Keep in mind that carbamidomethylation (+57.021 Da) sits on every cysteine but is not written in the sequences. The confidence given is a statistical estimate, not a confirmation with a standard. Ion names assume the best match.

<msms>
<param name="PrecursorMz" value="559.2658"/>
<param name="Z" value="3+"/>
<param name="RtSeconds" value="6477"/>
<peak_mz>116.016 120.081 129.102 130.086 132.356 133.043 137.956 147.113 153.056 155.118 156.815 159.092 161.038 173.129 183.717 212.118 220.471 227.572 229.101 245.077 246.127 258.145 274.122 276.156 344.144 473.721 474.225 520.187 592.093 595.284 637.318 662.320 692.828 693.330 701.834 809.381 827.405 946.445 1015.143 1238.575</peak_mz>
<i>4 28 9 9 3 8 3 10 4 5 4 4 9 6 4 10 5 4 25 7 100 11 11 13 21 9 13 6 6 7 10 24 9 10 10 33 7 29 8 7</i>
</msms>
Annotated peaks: 147.113 is y1; 276.156 is y2; 662.320 is y5; 809.381 is y6; 946.445 is y7; 473.721 is y7^2; 637.318 is y10^2; 701.834 is y11^2; 274.122 is b2; 129.102 is y1-18; 130.086 is y1-17; 258.145 is y2-18; 692.828 is y11-18^2; 693.330 is y11-17^2; 133.043 is a1; 246.127 is a2; 245.077 is ED internal; 344.144 is EDV internal; 120.081 is imm. F; 159.092 is imm. W
Candidates:
  CIEDVIHFAWEEK [99%]
Mods: only the fixed ones; Formula: C76H110N18O23S; Precursor error: +2.6 ppm; Matched intensity: 72%; Protein's organism: Mus musculus; Observed mass: 1674.776 Da; Order taken from the database: C1-I2, D4-I6, A9-E11

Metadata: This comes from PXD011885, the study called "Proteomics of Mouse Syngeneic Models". The analysed material came from Mus musculus. Sample conditions: strain: LLCsr; tumor type: lung cancer; extract: membrane-enriched fraction. Digestion was done with trypsin. Instrument: Q Exactive (fragmentation by HCD).